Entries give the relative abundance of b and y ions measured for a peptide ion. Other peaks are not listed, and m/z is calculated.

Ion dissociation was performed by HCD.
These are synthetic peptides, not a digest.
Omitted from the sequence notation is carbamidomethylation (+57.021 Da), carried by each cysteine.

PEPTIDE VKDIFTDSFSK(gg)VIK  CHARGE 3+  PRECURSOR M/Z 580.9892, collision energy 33
[147.113 40] y1
[228.171 16] b2
[260.197 26] y2
[343.198 15] b3
[359.265 14] y3
[418.255 9] y6^2
[456.282 11] b4
[461.771 7] y7^2
[601.403 25] y4
[603.350 13] b5
[688.435 100] y5
[819.425 14] b7
[821.446 9] y13^2
[835.504 37] y6
[906.457 16] b8
[922.536 31] y7
[1037.563 26] y8
[1138.610 16] y9
[1140.557 4] b10
[1285.679 7] y10

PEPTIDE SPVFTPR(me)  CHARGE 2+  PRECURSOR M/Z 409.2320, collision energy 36
[185.092 37] b2
[189.135 22] y1
[284.160 5] b3
[286.187 15] y2
[365.716 2] y6^2
[387.235 17] y3
[534.303 100] y4
[633.372 60] y5
[730.425 4] y6

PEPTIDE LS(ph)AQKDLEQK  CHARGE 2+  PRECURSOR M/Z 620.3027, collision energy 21
[147.113 36] y1
[275.171 98] y2
[281.090 16] b2
[404.214 20] y3
[480.261 67] y8^2
[517.298 100] y4
[563.761 35] y9^2
[632.325 39] y5
[723.307 16] b6
[760.420 29] y6
[959.516 19] y8
[965.434 34] b8

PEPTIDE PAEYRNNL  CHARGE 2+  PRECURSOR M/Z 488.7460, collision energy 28
[132.102 4] y1
[169.097 34] b2
[298.140 12] b3
[366.177 2] b6^2
[423.199 13] b7^2
[516.289 7] y4
[617.304 2] b5
[679.352 34] y5
[731.347 3] b6
[808.395 81] y6
[845.390 8] b7
[879.432 100] y7

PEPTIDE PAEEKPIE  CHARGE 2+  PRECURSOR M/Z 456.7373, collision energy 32
[148.060 45] y1
[169.097 93] b2
[261.145 15] y2
[298.140 31] b3
[326.669 21] b6^2
[358.197 100] y3
[383.211 19] b7^2
[427.182 22] b4
[486.292 20] y4
[555.277 53] b5
[615.335 16] y5
[652.330 11] b6
[744.377 39] y6
[765.414 11] b7
[815.415 100] y7

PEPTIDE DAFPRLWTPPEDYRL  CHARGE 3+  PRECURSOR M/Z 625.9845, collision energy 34
[132.102 2] y1
[187.071 15] b2
[288.203 2] y2
[334.140 4] b3
[396.698 38] y6^2
[445.224 100] y7^2
[451.266 74] y3
[494.256 4] b8^2
[566.293 12] y4
[587.294 6] b5
[695.336 12] y5
[700.378 9] b6
[771.907 38] y12^2
[792.389 87] y6
[845.441 14] y13^2
[886.457 14] b7
[889.441 47] y7
[987.505 32] b8
[990.489 4] y8

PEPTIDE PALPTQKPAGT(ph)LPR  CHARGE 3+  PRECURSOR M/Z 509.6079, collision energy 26
[169.097 89] b2
[175.119 3] y1
[272.172 10] y2
[282.181 46] b3
[385.256 9] y3
[396.194 20] y7^2
[460.242 6] y8^2
[480.282 5] b5
[608.340 9] b6
[623.321 100] y11^2
[679.863 29] y12^2
[715.382 17] y13^2
[736.435 10] b7
[791.381 35] y7
[919.476 4] y8

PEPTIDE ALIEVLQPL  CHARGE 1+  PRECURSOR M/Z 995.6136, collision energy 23
[229.155 7] y2
[298.213 3] b3
[357.213 11] y3
[427.255 19] b4
[526.324 75] b5
[569.366 2] y5
[639.408 75] b6
[698.408 2] y6
[767.466 100] b7
[864.519 3] b8

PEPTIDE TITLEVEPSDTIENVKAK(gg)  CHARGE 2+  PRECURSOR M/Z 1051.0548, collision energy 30
[215.139 45] b2
[261.156 11] y1
[316.187 37] b3
[332.193 15] y2
[429.271 10] b4
[460.288 39] y3
[558.313 24] b5
[559.356 11] y4
[657.382 11] b6
[658.346 12] y11^2
[673.399 15] y5
[786.424 5] b7
[802.442 15] y6
[915.526 4] y7
[1016.573 11] y8
[1131.600 5] y9
[1218.632 5] y10
[1299.668 4] b12
[1315.685 100] y11
[1444.728 26] y12
[1543.796 16] y13
[1672.839 6] y14

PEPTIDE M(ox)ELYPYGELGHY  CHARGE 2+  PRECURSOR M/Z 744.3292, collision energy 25
[277.085 34] b2
[319.140 3] y2
[376.162 4] y3
[390.169 70] b3
[468.217 4] y8^2
[489.246 8] y4
[549.748 2] y9^2
[553.233 19] b4
[618.288 1] y5
[675.310 7] y6
[838.373 4] y7
[935.426 100] y8
[1098.489 38] y9
[1211.573 12] y10
[1340.616 2] y11

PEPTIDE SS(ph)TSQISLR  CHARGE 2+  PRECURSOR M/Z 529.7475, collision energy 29
[175.119 18] y1
[255.038 8] b2
[288.203 13] y2
[308.692 4] y5^2
[352.208 5] y6^2
[375.235 99] y3
[402.732 2] y7^2
[488.319 90] y4
[571.176 1] b5
[616.378 54] y5
[703.410 100] y6
[804.457 20] y7